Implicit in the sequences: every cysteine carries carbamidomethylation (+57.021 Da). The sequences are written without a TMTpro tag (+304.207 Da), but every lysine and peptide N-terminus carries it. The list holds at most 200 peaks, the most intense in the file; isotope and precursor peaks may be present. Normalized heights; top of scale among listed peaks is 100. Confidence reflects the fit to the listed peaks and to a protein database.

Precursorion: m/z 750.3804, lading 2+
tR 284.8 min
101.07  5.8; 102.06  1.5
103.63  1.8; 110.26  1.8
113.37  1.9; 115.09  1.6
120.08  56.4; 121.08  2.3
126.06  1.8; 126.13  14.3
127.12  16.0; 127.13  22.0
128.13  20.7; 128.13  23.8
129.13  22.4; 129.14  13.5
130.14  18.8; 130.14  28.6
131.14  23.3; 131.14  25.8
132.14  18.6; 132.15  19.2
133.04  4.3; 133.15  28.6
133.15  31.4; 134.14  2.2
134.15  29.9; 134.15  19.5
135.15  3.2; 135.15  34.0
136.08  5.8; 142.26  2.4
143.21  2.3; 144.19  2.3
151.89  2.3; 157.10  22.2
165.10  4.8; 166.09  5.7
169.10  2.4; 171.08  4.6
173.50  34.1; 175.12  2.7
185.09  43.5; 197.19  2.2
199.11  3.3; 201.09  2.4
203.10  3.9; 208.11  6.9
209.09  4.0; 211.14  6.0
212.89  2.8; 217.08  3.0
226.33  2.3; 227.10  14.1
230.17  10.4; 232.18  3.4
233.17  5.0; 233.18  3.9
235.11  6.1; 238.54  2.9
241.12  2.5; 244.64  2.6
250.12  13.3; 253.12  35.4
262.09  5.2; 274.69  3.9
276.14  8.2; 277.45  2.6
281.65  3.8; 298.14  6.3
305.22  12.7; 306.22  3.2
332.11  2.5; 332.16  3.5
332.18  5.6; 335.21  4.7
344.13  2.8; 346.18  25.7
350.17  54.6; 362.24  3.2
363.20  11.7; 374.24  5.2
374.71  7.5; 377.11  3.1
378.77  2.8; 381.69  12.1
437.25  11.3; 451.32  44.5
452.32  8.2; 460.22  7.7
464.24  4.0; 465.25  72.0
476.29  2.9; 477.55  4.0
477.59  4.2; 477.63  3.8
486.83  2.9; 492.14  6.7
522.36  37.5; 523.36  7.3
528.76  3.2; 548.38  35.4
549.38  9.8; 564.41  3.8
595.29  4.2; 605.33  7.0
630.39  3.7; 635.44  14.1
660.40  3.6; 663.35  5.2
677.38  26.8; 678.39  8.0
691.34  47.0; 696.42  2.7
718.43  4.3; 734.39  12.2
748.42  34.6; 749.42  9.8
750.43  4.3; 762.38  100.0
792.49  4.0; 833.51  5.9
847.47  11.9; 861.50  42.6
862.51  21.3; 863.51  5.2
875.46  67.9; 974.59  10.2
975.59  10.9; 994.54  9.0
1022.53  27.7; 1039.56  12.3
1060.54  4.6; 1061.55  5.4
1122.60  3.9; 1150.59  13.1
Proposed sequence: CPEALFQPSF
Reliability: 65%
Not ruled out: CPEAIFQPSF (35%)
Mass alone cannot separate the I and L versions.
Observed mass: 1498.746 Da
Annotation for the leading candidate: immonium Q (101.07), immonium E (102.06), immonium F (120.08), immonium F isotope (121.08), tag reporter (126.13), tag reporter (127.12), tag reporter (127.13), tag reporter (128.13), tag reporter (128.13), tag reporter (129.13), tag reporter (129.14), tag reporter (130.14), tag reporter (130.14), tag reporter (131.14), tag reporter (131.14), tag reporter (132.14), tag reporter (132.15), immonium C(cam) (133.04), tag reporter (133.15), tag reporter (133.15), tag reporter (134.14), tag reporter (134.15), tag reporter (134.15), tag reporter (135.15), tag reporter (135.15), internal PS-CO (157.10), y1 (166.09), internal PS (185.09), internal PE-CO (199.11), internal EA (201.09), internal PE-H2O (209.09), internal PE (227.10), y2-H2O (235.11), y2 (253.12), internal FQ (276.14), internal PEA (298.14), cleaved tag (305.22), cleaved tag isotope (306.22), y3-H2O (332.16), y3 (350.17), a1 (437.25), y4-H2O (460.22), b1 (465.25), a3 (663.35), b3 (691.34), a4 (734.39), b4 (762.38), a5 (847.47), b5 (875.46), a6 (994.54), b6 (1022.53), a7 (1122.60), b7 (1150.59)

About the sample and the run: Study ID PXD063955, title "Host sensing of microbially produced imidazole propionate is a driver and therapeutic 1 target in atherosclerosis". The sample analysed here came from Mus musculus. Proteins were proteolysed with trypsin. MS instrument: Orbitrap Fusion | fragmentation: HCD.